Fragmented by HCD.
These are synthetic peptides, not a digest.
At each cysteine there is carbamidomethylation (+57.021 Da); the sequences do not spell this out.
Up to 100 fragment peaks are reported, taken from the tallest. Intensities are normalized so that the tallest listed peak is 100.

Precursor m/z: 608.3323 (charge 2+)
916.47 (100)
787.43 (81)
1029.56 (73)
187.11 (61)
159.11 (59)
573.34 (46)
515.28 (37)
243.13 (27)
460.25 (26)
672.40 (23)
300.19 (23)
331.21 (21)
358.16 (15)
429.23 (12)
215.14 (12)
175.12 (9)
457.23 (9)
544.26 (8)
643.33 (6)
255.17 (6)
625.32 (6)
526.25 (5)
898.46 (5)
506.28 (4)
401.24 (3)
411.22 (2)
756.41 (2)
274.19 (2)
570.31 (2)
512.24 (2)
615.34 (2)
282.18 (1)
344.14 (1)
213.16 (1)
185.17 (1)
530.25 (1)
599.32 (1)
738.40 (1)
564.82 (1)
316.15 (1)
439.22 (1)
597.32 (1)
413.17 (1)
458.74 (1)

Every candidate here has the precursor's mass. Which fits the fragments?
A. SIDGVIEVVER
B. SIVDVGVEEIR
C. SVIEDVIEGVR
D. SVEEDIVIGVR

Pick C, SVIEDVIEGVR. Tally of matched b and y ions: 3 for A, 5 for B, 18 for C and 8 for D.

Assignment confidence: almost certain
Marked peaks: y8 (916.47), y7 (787.43), y9 (1029.56), b2 (187.11), a2 (159.11), y5 (573.34), y9²⁺ (515.28), int. IE (243.13), y4 (460.25), y6 (672.40), b3 (300.19), y3 (331.21), int. IED (358.16), b4 (429.23), int. IE-CO (215.14), y1 (175.12), int. VIED (457.23), b5 (544.26), b6 (643.33), b6-H2O (625.32), b5-H2O (526.25), y8-H2O (898.46), y9-H2O²⁺ (506.28), a4 (401.24), b4-H2O (411.22), b7 (756.41), y2 (274.19), a6 (615.34), b3-H2O (282.18), int. EDV (344.14), int. VI (213.16), int. VI-CO (185.17), parent-H2O²⁺ (599.32), b7-H2O (738.40), y10²⁺ (564.82), y8²⁺ (458.74)